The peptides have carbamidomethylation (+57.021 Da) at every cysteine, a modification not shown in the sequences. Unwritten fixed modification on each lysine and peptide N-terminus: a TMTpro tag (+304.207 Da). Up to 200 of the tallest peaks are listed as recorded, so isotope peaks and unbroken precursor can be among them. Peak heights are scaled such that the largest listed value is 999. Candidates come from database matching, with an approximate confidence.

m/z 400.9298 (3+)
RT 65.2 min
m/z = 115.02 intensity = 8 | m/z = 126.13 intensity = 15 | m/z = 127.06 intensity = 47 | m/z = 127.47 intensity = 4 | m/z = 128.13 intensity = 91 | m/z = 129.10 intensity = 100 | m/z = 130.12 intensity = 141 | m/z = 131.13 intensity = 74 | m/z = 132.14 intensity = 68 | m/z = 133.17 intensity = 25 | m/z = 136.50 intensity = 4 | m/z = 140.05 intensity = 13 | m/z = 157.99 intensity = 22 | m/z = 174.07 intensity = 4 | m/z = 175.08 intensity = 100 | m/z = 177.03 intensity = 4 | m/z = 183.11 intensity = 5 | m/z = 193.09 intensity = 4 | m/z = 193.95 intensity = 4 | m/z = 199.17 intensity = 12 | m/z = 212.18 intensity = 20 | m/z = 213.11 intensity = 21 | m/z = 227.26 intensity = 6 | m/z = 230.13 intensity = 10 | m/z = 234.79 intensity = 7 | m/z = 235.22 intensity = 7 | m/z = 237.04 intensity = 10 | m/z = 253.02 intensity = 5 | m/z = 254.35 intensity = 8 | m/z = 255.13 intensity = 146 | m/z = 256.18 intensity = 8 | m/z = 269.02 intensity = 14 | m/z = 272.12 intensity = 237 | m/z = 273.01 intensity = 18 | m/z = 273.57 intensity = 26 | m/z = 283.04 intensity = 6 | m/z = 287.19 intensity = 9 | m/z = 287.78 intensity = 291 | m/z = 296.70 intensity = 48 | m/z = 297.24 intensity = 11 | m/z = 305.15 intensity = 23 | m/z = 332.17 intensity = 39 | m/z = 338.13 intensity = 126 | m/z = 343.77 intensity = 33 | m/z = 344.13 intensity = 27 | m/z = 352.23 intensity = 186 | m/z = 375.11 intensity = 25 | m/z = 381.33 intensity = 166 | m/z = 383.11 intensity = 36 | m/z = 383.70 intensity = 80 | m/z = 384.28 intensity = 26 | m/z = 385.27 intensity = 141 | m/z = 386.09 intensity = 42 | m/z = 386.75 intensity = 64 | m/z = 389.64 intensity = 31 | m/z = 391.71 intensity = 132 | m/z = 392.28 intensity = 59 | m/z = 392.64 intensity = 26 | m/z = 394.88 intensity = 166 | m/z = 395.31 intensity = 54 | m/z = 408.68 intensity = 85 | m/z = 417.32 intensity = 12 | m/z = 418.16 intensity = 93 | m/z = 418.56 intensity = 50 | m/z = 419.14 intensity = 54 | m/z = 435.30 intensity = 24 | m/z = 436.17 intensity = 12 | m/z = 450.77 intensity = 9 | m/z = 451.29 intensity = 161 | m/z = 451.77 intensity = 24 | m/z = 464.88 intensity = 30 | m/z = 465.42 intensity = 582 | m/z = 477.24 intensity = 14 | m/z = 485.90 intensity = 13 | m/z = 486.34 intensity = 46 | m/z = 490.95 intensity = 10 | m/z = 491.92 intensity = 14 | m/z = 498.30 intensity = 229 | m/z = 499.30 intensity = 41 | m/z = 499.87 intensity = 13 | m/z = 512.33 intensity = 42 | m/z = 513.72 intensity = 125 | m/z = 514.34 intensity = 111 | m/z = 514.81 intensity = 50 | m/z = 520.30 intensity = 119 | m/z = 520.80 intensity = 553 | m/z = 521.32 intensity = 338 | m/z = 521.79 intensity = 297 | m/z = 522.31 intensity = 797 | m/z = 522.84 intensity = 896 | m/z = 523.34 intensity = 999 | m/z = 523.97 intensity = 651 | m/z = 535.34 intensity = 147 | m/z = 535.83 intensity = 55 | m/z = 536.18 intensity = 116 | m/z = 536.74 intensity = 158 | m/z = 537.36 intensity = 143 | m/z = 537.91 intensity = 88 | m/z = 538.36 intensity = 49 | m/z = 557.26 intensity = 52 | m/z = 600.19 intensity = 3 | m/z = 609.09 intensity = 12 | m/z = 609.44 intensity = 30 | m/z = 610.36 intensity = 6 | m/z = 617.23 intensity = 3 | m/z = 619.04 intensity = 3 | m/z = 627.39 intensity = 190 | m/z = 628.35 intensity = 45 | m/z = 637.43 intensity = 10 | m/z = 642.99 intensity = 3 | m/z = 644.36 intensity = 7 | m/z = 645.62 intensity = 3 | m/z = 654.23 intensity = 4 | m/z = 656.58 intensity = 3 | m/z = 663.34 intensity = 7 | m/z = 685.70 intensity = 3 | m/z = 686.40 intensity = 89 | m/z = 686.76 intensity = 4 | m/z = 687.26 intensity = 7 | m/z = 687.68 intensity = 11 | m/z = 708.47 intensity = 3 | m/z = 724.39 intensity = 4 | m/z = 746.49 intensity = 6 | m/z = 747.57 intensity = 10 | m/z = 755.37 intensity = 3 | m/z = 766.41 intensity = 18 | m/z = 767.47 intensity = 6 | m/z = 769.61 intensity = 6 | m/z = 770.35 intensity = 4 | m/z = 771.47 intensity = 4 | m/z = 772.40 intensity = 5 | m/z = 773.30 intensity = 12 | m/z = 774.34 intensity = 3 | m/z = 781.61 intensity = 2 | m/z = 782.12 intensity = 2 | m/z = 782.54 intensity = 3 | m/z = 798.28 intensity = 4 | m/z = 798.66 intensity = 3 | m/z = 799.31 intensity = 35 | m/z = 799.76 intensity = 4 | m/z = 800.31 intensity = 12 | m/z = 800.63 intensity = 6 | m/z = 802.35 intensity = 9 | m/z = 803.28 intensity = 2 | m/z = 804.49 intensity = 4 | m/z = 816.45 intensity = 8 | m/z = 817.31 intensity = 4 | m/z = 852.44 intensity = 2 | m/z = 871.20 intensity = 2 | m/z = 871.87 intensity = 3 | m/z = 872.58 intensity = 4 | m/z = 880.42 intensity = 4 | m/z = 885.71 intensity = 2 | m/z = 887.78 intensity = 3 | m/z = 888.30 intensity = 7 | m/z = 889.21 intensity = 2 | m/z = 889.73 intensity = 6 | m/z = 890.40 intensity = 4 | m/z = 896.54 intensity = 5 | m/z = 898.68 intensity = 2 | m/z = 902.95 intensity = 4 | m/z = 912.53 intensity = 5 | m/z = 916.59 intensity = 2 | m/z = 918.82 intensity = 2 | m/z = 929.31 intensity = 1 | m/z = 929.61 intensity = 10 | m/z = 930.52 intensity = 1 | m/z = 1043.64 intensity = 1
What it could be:
1. LRELIPR [99%]
Modified residues: only the fixed ones
Formula: C48[13C]7H98N14[15N]2O13
Bonds covered: 6 of 6
Neutral mass: 1199.768 Da
Fragment matches: 465.42 (b5^2), 287.78 (b2^2), 272.12 (y2), 498.30 (y4), 627.39 (y5), 352.23 (b3^2), 394.88 (parent-18^3), 255.13 (y2-17), 385.27 (y3), 513.72 (b6^2), 175.08 (y1), 418.16 (b1), 686.40 (b3-17), 408.68 (b4^2), 392.28 (y6^2), 557.26 (b2-17), 628.35 (y5 isotope), 386.09 (y3 isotope), 499.30 (y4 isotope)

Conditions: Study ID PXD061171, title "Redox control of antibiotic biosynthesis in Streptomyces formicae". Biological source: Streptomyces formicae. Sample details: material: whole-cell biomass; medium: SFM agar; time: 5 days growth. The peptides come from proteins digested with trypsin. For these measurements the instrument was Orbitrap Eclipse and fragmentation was done by CID. Fragment tolerance: 0.5 m/z.